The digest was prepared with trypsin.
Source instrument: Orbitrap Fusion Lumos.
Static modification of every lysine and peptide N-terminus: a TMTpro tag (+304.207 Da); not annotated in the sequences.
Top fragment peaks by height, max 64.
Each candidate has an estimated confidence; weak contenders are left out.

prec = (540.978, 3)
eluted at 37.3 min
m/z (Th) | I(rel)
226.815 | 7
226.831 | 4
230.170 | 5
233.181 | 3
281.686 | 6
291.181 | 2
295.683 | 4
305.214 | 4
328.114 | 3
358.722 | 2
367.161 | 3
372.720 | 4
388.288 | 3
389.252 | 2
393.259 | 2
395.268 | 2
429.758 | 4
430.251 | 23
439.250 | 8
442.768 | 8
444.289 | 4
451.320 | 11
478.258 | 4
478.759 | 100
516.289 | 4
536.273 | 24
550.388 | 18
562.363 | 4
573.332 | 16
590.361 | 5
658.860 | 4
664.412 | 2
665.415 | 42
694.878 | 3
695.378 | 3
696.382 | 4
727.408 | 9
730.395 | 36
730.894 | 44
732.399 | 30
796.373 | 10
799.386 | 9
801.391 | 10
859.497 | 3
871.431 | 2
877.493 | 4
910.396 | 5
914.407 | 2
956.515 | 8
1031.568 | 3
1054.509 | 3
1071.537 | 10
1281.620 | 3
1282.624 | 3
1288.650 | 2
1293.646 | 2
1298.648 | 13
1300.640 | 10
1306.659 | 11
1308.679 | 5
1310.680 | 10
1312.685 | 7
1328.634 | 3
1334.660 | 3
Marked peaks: 451.320 -> y(1); 550.388 -> y(2); 665.415 -> y(3); 877.493 -> y(5); 439.250 -> y(5)++; 1031.568 -> y(7); 516.289 -> y(7)++; 590.361 -> b(2); 295.683 -> b(2)++; 372.720 -> b(4)++; 956.515 -> b(6); 478.759 -> b(6)++; 1071.537 -> b(7); 536.273 -> b(7)++; 573.332 -> b(2)-NH3; 727.408 -> b(4)-NH3; 1054.509 -> b(7)-NH3; 562.363 -> a(2); 328.114 -> internal-PN[Deamidated]D; 367.161 -> internal-PGPN[Deamidated]; 305.214 -> tag ion
Leading candidate: REPGPN[Deamidated]DVK (98%)
Modified residues: deamidation on N6
Molecular formula: C58[13C]14H119N15[15N]4O22
Matched intensity: 47%
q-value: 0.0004